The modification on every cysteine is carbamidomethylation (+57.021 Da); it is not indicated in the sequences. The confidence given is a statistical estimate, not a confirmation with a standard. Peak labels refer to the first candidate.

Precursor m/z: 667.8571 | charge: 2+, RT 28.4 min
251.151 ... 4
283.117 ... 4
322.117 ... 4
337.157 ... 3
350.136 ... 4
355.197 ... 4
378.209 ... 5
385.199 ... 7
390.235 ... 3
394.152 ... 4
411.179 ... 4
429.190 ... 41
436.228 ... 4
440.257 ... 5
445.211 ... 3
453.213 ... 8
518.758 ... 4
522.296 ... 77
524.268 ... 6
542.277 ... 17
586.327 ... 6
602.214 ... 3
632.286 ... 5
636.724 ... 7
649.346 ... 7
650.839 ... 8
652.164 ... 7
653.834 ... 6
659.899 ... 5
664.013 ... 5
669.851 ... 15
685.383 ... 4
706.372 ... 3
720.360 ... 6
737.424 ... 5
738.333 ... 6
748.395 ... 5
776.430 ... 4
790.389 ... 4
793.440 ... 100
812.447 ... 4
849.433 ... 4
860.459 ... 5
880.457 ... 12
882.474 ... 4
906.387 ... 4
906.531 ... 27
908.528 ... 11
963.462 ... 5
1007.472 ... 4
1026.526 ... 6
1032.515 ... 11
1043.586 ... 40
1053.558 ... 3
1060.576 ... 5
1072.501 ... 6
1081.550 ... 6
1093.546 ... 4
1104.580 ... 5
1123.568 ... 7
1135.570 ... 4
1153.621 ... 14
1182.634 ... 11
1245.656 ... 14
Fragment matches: 524.268 is y_4; 793.440 is y_7 +GLV; 906.531 is y_8 +I; 1043.586 is y_9 +H; 522.296 is y_9(2+); 586.327 is y_10(2+) +Q; 429.190 is b_3 +YQH; 542.277 is b_4 +I; 411.179 is b_3-18; 251.151 is internal HI
Matches:
#1 YQHIGLVAMFR (prob. 99%)
Modified residues: none | Chemical formula: C62H95N17O14S | Theoretical neutral mass: 1333.6965 Da | Precursor error: +2.3 ppm | Bond coverage: 5 of 10 | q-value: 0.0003 | Protein's organism: Homo sapiens | Precursor neutral mass: 1333.700 Da | Order taken from the database: G5-V7, A8-R11

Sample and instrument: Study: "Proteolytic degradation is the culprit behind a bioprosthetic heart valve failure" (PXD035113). The biological source of the sample is Homo sapiens. Protease used: trypsin. Data were collected on maXis.